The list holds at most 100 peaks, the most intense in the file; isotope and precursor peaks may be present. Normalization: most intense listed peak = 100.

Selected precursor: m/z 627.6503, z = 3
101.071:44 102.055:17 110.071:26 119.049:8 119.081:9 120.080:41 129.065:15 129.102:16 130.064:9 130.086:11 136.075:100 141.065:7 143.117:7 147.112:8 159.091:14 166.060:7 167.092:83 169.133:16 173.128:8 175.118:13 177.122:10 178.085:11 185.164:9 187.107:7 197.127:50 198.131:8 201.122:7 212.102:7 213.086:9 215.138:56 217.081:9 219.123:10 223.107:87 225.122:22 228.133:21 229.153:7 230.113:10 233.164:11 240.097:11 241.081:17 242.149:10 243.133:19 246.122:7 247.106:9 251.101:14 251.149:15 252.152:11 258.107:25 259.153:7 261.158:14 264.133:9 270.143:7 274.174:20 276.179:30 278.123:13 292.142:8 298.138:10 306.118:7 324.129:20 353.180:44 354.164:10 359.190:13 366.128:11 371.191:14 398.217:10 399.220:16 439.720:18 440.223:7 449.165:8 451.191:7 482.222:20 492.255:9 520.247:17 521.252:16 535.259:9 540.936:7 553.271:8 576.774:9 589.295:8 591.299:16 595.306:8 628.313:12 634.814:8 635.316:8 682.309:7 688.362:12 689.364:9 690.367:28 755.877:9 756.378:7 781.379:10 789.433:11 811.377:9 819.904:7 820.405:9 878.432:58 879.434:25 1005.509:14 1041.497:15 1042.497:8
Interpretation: ELQELVQYPVEH[+57.0215]PDK
Reliability: 90%
Calculated mass: 1879.9316 Da; Precursor mass error: -1.3 ppm; Bonds covered: 10 of 14; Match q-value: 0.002; Protein's organism: Brugia malayi; Neutral mass: 1879.929 Da
Ion assignments: 136.075: imm Y, 878.432: y7, 215.138: a2, 353.180: b3-H2O, 101.071: imm Q, 110.071: imm H, 879.434: y7+i, 225.122: b2-H2O, 482.222: b4-H2O, 243.133: b2, 439.720: y7²⁺, 520.247: internal PVEH[+57.0215], 102.055: a1, 129.102: y1-H2O, 1041.497: y8, 371.191: b3, 359.190: y3, 130.086: y1-NH3, 781.379: y6, 354.164: b3-NH3, 755.877: y12²⁺, 820.405: y13²⁺+i, 535.259: y4-H2O, 147.112: y1, 635.316: y10²⁺+i, 1042.497: y8+i, 595.306: b5-H2O, 553.271: y4, 634.814: y10²⁺, 682.309: y5, 756.378: y12²⁺+i, 819.904: y13²⁺, 440.223: y7²⁺+i

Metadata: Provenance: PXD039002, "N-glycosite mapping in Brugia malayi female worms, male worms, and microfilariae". This one is from Brugia malayi. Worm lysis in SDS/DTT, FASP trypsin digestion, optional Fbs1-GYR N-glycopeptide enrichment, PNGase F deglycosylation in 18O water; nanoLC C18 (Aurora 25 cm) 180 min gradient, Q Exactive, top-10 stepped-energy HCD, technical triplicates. Cleavage enzyme: trypsin. Acquisition details: instrument Q Exactive, fragmentation HCD.